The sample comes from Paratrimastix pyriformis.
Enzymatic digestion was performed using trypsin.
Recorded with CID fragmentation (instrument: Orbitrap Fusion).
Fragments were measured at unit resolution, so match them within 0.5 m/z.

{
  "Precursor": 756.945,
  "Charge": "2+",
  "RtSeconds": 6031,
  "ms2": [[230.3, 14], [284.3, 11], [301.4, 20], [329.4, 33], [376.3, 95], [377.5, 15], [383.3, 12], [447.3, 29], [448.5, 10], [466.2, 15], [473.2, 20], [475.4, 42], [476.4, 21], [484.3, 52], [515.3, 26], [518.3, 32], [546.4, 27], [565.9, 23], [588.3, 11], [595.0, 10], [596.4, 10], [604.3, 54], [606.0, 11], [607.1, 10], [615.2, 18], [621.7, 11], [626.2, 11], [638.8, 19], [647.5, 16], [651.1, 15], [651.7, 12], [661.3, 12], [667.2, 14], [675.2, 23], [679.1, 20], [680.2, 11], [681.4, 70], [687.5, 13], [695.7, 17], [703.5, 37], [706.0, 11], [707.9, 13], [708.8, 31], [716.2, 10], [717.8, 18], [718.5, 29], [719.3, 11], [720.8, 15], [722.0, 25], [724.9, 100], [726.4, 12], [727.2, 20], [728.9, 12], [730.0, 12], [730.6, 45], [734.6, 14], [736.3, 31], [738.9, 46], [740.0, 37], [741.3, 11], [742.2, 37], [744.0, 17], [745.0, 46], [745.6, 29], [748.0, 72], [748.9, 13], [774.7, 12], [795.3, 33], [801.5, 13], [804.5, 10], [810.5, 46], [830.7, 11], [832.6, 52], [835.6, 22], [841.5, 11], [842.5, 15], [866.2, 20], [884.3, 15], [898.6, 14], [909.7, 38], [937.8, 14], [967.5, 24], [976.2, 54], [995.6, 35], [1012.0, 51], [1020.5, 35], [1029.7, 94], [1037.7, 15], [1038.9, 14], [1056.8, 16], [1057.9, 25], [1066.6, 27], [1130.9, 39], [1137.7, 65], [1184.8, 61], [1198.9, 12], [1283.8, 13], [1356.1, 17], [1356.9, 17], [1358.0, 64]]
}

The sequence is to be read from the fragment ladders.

Given a precursor m/z of 756.945 and a charge of 2+, the neutral mass equals 1511.875 Da.

y series, read from the C-terminus, starting from water plus a proton (19.018):
y1 376.3: +357.3 = K(+229.16)
y2 447.3: +71.0 = A
y4 681.4: +234.1 = maybe A + Y, or F + S, or H + P, or M(+15.99) + S; order not shown
y5 810.5: +129.1 = E
y6 909.7: +99.2 = V
y7 1037.7: +128.0 = Q
y8 1184.8: +147.1 = F
The gap from the last y ion to the whole peptide (MH+) is 328.1, which corresponds to V with the terminal +229.16

With a proton (1.007) as the starting point, the b ladder from the N-terminus reads:
b1 329.4: +328.4 = V with the terminal +229.16
b2 476.4: +147.0 = F
b3 604.3: +127.9 = Q
b4 703.5: +99.2 = V
b5 832.6: +129.1 = E
b6 995.6: +163.0 = Y
b7 1066.6: +71.0 = A
b8 1137.7: +71.1 = A
Taking water and the last b ion from MH+ leaves 357.2 = K(+229.16)

For the matched peptide, (tmt)-VFQVEYAAK(tmt), the calculated mass is 1511.875 Da.

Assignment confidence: near certain
Matched peaks: 376.3 (y(1)), 748.0 (parent-H2O^2), 681.4 (y(4)), 1137.7 (b(8)), 1184.8 (y(8)), 604.3 (b(3)), 832.6 (b(5)), 810.5 (y(5)), 909.7 (y(6)), 703.5 (b(4)), 995.6 (b(6)), 329.4 (b(1)), 447.3 (y(2)), 1066.6 (b(7)), 476.4 (b(2)), 301.4 (a(1)), 1037.7 (y(7))